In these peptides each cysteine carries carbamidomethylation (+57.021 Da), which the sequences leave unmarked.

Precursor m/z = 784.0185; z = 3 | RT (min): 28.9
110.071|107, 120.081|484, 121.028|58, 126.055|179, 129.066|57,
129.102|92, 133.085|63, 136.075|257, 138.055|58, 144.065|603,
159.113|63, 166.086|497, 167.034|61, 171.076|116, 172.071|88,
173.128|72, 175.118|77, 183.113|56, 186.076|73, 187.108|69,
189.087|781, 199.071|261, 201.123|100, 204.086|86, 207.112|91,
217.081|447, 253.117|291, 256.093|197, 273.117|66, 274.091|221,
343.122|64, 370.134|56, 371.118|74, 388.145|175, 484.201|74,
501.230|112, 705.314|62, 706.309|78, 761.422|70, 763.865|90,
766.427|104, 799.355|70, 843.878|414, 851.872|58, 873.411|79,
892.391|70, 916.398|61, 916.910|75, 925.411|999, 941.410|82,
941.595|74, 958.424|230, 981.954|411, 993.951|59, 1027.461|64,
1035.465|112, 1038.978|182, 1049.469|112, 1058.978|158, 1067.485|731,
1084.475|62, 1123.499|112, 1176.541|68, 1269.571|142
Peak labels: 120.081 -> imm. F, 136.075 -> imm. Y, 166.086 -> y1, 172.071 -> int GN, 189.087 -> a2, 199.071 -> b2-H2O, 217.081 -> b2, 253.117 -> y2, 256.093 -> b3-H2O, 273.117 -> int TGN, 370.134 -> b4-H2O, 371.118 -> b4-NH3, 388.145 -> b4, 484.201 -> b5-NH3, 501.230 -> b5, 763.865 -> y12^2, 843.878 -> y13^2, 916.398 -> y14-H2O^2, 925.411 -> y14^2, 958.424 -> y7, 981.954 -> y15^2, 1038.978 -> y16^2, 1049.469 -> b17^2, 1058.978 -> y17-NH3^2, 1067.485 -> y17^2, 1084.475 -> b18-NH3^2, 1269.571 -> y10
Suggested sequence: DTGNLYCTRPVDREQYESF
Certainty: 99%
Intensity explained: 67%; Bond coverage: 10 of 18

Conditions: The biological material was derived from Homo sapiens. Sample details: material: urine; clinical group: healthy; extract: protein fraction (ultrafiltration retentate, digested); fraction: fraction 6; method: LC-MS/MS, Q Exactive. Fragmentation used: HCD.